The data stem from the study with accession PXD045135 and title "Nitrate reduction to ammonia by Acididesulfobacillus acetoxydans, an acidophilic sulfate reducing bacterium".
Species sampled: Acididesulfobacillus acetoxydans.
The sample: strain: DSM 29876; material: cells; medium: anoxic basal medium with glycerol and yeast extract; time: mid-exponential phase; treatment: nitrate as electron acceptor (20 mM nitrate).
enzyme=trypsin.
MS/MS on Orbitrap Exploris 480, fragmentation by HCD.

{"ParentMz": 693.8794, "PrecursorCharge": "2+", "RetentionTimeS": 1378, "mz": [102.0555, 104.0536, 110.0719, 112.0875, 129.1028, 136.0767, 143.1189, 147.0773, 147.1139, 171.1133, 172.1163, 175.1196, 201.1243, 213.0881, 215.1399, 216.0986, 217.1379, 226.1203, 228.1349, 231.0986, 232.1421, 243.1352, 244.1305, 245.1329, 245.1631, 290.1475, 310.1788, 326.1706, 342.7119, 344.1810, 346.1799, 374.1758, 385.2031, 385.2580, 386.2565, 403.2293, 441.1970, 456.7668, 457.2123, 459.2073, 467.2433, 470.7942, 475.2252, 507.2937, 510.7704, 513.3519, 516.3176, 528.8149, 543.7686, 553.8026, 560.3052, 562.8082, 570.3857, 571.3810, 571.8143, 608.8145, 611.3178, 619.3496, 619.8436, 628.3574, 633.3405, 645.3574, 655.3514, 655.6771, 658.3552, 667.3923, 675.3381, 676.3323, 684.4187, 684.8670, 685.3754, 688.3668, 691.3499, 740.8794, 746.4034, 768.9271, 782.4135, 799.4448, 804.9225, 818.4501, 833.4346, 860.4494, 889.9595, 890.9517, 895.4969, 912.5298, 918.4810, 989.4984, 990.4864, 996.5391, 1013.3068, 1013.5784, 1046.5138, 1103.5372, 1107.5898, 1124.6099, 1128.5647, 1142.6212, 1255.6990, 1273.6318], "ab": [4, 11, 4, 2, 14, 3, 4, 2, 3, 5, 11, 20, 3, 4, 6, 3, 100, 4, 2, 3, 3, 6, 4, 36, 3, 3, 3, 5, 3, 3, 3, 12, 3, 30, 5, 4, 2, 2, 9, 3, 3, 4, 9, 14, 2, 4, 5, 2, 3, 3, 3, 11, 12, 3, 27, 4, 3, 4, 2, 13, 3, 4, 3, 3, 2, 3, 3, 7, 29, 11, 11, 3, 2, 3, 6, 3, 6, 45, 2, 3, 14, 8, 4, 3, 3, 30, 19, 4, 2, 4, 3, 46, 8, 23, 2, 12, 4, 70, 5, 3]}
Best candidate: MIETLDNGKPIR (99%)
Mods: none | Error: +7.6 ppm | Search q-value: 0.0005 | Taxon: Acididesulfobacillus acetoxydans | Measured neutral mass: 1385.744 Da | Specificity: one end was not made by the enzyme | Order not fixed by the main ion series: N7-G8, P10-I11
Peak labels: y(1) 175.1196, y(3) 385.2580, y(4) 513.3519, y(6) 684.4187, y(6)^2 342.7119, y(7) 799.4448, y(8) 912.5298, y(8)^2 456.7668, y(9) 1013.5784, y(9)^2 507.2937, y(10) 1142.6212, y(10)^2 571.8143, y(11) 1255.6990, y(11)^2 628.3574, b(2) 245.1329, b(3) 374.1758, b(4) 475.2252, y(6)-NH3 667.3923, y(7)-NH3 782.4135, y(8)-NH3 895.4969, y(10)-H2O 1124.6099, y(10)-H2O^2 562.8082, y(11)-H2O^2 619.3496, y(11)-NH3^2 619.8436, b(4)-H2O 457.2123, a(2) 217.1379, a(3) 346.1799, precursor-H2O^2 684.8670, ET-H2O internal 213.0881, TL internal 215.1399, ET internal 231.0986, IE internal 243.1352, IET-H2O internal 326.1706, IET internal 344.1810, ETLD internal 459.2073, imm. E 102.0555, imm. M 104.0536, imm. R-NH3 112.0875